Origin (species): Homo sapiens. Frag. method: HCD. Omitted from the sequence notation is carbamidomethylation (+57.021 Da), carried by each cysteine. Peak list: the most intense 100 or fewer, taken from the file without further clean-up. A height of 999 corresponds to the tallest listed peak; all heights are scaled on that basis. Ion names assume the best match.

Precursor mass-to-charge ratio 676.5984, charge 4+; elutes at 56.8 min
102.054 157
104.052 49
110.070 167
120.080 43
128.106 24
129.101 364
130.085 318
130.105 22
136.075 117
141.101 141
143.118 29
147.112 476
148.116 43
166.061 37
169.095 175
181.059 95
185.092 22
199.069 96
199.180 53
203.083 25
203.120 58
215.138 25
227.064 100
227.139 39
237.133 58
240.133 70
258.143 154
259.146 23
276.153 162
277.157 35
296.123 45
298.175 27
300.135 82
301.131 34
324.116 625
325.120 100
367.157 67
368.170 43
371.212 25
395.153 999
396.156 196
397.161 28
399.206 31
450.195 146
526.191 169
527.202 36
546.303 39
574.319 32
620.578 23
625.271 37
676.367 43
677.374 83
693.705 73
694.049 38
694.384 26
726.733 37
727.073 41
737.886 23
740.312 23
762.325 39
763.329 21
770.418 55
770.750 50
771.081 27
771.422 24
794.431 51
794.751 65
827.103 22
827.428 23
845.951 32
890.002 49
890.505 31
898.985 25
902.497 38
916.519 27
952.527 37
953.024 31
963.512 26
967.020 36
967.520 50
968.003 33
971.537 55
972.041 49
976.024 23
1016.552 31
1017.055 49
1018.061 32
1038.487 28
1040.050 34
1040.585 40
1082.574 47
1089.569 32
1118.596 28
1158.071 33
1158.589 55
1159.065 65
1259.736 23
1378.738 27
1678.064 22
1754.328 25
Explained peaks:
102.054	imm(E)
104.052	imm(M)
110.070	imm(H)
120.080	imm(F)
129.101	y1-H2O
130.085	y1-NH3
130.105	y1-H2O M+1
136.075	imm(Y)
141.101	int. PA-CO
147.112	y1
148.116	y1 M+1
169.095	int. PA
199.069	a2
203.083	int. AM
227.064	b2
237.133	int. VH
258.143	y2-H2O
259.146	y2-H2O M+1
276.153	y2
277.157	y2 M+1
296.123	a3
300.135	int. PAM
301.131	int. HY
324.116	b3
325.120	b3 M+1
395.153	b4
396.156	b4 M+1
397.161	b4 M+2
399.206	int. PAMV
526.191	b5
574.319	y5
625.271	b6
693.705	y16+++
726.733	y17+++
727.073	y17+++ M+1
762.325	b7
763.329	b7 M+1
770.418	y18+++
770.750	y18+++ M+1
771.081	y18+++ M+2
771.422	y18+++ M+3
890.002	y14++
890.505	y14++ M+1
971.537	y15++
972.041	y15++ M+1
1038.487	b9
1040.050	y16++
1158.071	b19++
First choice: [Gln->pyro-Glu]-QDPAMVHYIYQRFRVLEQGLEK
P(correct): 0.99
Modifications: cyclisation to pyroglutamate on the N-terminus | Molecular formula: C123H187N33O34S | Precursor error: +0.2 ppm | Cleavages seen: 12 of 21 | From protein: Olfactomedin-like protein 1 (OLFML1, Q6UWY5) | Residues: 27-48 | Species: Homo sapiens | Precursor neutral mass: 2702.364 Da | Stretches of unproven order: Q1-D2, Y10-E17, Q18-G19